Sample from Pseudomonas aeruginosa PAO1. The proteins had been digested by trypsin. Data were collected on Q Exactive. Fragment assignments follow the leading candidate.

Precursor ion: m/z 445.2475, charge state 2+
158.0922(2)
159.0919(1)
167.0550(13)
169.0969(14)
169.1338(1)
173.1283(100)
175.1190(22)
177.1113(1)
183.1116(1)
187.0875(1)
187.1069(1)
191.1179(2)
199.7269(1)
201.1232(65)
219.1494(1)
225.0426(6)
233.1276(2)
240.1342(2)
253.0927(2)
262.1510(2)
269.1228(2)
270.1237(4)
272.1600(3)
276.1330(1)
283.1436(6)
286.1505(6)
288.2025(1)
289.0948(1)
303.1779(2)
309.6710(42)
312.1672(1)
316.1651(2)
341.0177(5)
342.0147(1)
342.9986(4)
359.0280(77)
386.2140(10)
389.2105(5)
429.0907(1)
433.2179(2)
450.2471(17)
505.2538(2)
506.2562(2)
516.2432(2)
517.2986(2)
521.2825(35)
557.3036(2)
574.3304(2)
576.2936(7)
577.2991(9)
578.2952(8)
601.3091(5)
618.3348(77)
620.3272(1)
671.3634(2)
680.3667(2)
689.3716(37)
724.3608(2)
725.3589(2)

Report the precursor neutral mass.
Subtract 1.00728 from the m/z and multiply the result by 2: 888.480 Da.

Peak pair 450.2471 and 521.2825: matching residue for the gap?
Spacing 71.0354 -> alanine (A), residue mass 71.0371.

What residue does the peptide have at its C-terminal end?
Arginine [R].

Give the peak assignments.
- y1 +R, 175.1190
- y2 +Q, 303.1779
- y3 +F, 450.2471
- y4 +A, 521.2825
- y5 +P, 618.3348
- y5(2+), 309.6710
- y6 +A, 689.3716
- b2 +SL, 201.1232
- b3 +A, 272.1600
- y1-NH3, 158.0922
- y2-NH3, 286.1505
- y3-NH3, 433.2179
- y5-NH3, 601.3091
- b2-H2O, 183.1116
- a2, 173.1283
- internal-AP, 169.0969
- internal-APA, 240.1342
- internal-FQ, 276.1330
- internal-PAF, 316.1651

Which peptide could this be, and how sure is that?
SLAPAFQR - 0.99

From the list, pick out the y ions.
y1, y2, y3, y4, y5 and y6.

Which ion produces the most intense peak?
m/z 173.1283 represents a2, namely the first 2 residues (SL), charge 1+, minus CO.

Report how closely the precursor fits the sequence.
The expected m/z is 445.2482, making the error -1.5 ppm.